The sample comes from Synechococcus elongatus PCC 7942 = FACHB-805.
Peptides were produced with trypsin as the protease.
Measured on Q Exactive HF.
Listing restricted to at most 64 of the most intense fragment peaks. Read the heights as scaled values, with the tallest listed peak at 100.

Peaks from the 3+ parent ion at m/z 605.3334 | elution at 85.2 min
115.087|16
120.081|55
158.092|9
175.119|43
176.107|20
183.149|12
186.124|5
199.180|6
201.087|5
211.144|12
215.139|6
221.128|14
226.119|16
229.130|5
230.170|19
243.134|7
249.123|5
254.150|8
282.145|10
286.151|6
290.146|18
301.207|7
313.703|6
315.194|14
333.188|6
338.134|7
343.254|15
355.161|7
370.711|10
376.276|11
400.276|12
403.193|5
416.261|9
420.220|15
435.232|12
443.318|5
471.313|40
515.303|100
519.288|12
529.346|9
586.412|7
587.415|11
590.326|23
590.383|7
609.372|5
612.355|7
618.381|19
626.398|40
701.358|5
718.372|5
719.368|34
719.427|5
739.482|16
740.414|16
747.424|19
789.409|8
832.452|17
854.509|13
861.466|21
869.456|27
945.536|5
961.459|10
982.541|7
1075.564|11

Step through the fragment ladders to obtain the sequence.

The 3+ precursor ion, m/z 605.3334, has neutral mass 1812.978 Da.

Series: y; read from: C-terminus; start: water plus a proton (19.018):
y1 175.119: +156.101 = R
y3 333.188: +158.069 = tentatively A + S, or G + T, order unknown
y4 420.220: +87.032 = S
y5 519.288: +99.068 = V
y6 590.326: +71.038 = A
y7 719.368: +129.042 = E
y8 832.452: +113.084 = L/I
y9 945.536: +113.084 = L/I
Spacing between the final y ion and MH+: 868.45 = a gap (residues unknown)

b ladder, read from the N-terminal end, beginning with a proton (1.007):
b1 301.207: +300.200 = A with the terminal +229.16
b2 400.276: +99.069 = V
b3 515.303: +115.027 = D
b4 612.355: +97.052 = P
b5 740.414: +128.059 = Q
b6 869.456: +129.042 = E
b7 982.541: +113.085 = L/I

Combined: (tmt)-AVDPQELLEAVS{158.069}R. These steps give only the mass of each gap. Each L may be isoleucine.

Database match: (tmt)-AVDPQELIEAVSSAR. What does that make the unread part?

158.069: SA, 158.069 by calculation
The whole peptide comes to 1812.978 Da, against 1812.978 measured.

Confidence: 0.99
Matched peaks: 158.092 y1-NH3, 175.119 y1, 229.130 y2-NH3, 230.170 cleaved tag, 301.207 b1, 333.188 y3, 355.161 internal PQE, 400.276 b2, 403.193 y4-NH3, 420.220 y4, 515.303 b3, 519.288 y5, 590.326 y6, 612.355 b4, 701.358 y7-H2O, 719.368 y7, 740.414 b5, 832.452 y8, 869.456 b6, 945.536 y9, 982.541 b7